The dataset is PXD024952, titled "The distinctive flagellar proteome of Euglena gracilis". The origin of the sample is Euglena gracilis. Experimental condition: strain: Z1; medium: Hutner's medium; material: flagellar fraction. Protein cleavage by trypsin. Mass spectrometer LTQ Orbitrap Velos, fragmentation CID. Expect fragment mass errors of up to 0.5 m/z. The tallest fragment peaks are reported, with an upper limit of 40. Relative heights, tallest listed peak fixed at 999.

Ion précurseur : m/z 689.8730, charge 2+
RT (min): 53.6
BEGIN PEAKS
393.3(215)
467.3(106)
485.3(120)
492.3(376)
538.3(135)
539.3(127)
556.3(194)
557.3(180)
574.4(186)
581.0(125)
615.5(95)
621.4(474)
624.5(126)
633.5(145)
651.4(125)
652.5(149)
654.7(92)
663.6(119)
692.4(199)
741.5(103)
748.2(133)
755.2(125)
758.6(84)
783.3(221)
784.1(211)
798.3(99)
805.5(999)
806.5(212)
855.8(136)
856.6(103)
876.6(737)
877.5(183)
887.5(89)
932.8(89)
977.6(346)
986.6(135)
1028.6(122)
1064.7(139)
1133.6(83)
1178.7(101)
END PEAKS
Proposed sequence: ISNSTAIAEVFAR (confidence 99%)
Mods: none
Chemical formula: C60H99N17O20
Theoretical neutral mass: 1377.7252 Da
Share of listed intensity explained: 66%
Backbone bonds with an ion: 11 of 12
Observed mass: 1377.731 Da
Residues the ladder does not order: A12-R13
Ion assignments:
393.3: y3
492.3: y4
621.4: y5
692.4: y6
805.5: y7
876.6: y8
977.6: y9
1064.7: y10
1178.7: y11
633.5: y12^2
574.4: b6
758.6: b8
887.5: b9
986.6: b10
1133.6: b11
485.3: b5-H2O
556.3: b6-H2O
741.5: b8-NH3
806.5: y7 13C
877.5: y8 13C